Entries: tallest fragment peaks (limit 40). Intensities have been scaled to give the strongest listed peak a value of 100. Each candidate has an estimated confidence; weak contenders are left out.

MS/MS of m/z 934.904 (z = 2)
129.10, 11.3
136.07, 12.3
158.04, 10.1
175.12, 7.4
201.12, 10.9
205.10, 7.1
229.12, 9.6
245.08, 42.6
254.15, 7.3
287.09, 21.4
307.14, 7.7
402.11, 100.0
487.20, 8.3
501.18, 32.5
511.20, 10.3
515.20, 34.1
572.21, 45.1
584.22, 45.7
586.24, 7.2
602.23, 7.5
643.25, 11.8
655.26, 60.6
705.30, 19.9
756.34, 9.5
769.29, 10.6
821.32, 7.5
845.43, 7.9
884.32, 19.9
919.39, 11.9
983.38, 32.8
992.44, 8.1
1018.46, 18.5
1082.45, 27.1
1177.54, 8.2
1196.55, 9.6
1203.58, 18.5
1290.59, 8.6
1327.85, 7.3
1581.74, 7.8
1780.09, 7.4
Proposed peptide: SDDDVAALVVDNGSGM[+15.9949]C[+57.0215]K (highly likely, 90%)
Monoisotopic mass: 1867.7928 Da | Cleavages seen: 7 of 17 | From protein: Actin (MEDL_42837, A0A8S3T8G6) | Residues the ladder does not order: S1-L8, G13-S14, G15-M16, C17-K18
Labelled peaks:
y1-H2O+	129.10
y2+	307.14
y4+	511.20
y6+	655.26
y7+	769.29
y8+	884.32
y9+	983.38
y10-CH4SO+	1018.46
y10+	1082.45
y11-H2O+	1177.54
b12-H2O+	1196.55

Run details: This one is from Mytilus edulis. Digestive gland mitochondria; Pro-Q Diamond phosphoprotein enrichment; short SDS-PAGE, in-gel reduction, alkylation, trypsin digestion, StageTip cleanup; nano-LC reversed phase ESI-MS/MS on Q Exactive Plus, label-free. Recorded for this sample: material: digestive gland mitochondria; extract: phosphoprotein enrichment; treatment: normoxic control. Protein cleavage by trypsin.